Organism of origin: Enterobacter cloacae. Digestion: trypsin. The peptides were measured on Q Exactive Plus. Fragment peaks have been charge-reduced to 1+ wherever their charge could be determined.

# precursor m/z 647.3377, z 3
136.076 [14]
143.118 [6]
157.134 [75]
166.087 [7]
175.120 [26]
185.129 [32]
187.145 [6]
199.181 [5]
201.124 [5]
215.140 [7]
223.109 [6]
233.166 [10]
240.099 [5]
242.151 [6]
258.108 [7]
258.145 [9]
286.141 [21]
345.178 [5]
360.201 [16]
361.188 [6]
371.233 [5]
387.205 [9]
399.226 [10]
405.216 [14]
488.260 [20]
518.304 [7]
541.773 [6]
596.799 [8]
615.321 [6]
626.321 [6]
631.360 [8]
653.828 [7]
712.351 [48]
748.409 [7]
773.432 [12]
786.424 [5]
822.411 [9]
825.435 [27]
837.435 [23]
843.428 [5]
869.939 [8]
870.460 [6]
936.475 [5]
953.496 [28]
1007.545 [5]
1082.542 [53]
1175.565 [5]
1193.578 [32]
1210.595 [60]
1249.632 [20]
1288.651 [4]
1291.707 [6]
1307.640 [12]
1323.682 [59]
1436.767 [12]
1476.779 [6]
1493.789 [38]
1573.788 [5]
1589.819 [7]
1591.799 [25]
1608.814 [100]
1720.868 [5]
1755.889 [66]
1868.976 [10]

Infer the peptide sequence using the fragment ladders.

The precursor ion at m/z 647.3377 carries charge 3+, so its neutral mass is 1938.991 Da.

From the C-terminus, the y series, with water plus one proton (19.018) as its origin:
y1 175.120: +156.102 = R
y3 360.201: +185.081 = a gap, perhaps A + N, or G + Q
y4 488.260: +128.059 = Q
y6 712.351: +224.091 = a gap, perhaps H + S
y7 825.435: +113.084 = L/I
y8 953.496: +128.061 = Q
y9 1082.542: +129.046 = E
y10 1210.595: +128.053 = Q
y11 1323.682: +113.087 = L/I
y12 1436.767: +113.085 = L/I
y13 1493.789: +57.022 = G
y14 1608.814: +115.025 = a mass that would fit D
y15 1755.889: +147.075 = F
y16 1868.976: +113.087 = L/I
Subtracting the last y ion from MH+: 71.02 = A

The steps fix ALF[115.025 Da]GLLQEQL[224.091 Da]Q[185.081 Da]R, where a mass stands for residues that they leave open. L stands for leucine or isoleucine, which have the same mass.

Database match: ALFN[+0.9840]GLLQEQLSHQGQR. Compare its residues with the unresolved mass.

N[+0.9840] accounts for the 115.025 gap (calc. 115.027).
SH accounts for the 224.091 gap (calc. 224.091).
GQ accounts for the 185.081 gap (calc. 185.080).
The whole peptide comes to 1938.991 Da, against 1938.991 measured.

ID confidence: 0.95
Ion assignments: 157.134 [a2], 175.120 [y1], 185.129 [b2], 201.124 [LS internal], 240.099 [QE-H2O internal], 242.151 [LQ internal], 258.108 [QE internal], 286.141 [N[+0.9840]GL internal], 360.201 [y3], 399.226 [N[+0.9840]GLL internal], 488.260 [y4], 541.773 [y9++], 596.799 [y10-H2O++], 653.828 [y11-NH3++], 712.351 [y6], 825.435 [y7], 869.939 [y15-NH3++], 936.475 [y8-NH3], 953.496 [y8], 1082.542 [y9], 1193.578 [y10-NH3], 1210.595 [y10], 1323.682 [y11], 1436.767 [y12], 1493.789 [y13], 1591.799 [y14-NH3], 1608.814 [y14], 1755.889 [y15], 1868.976 [y16]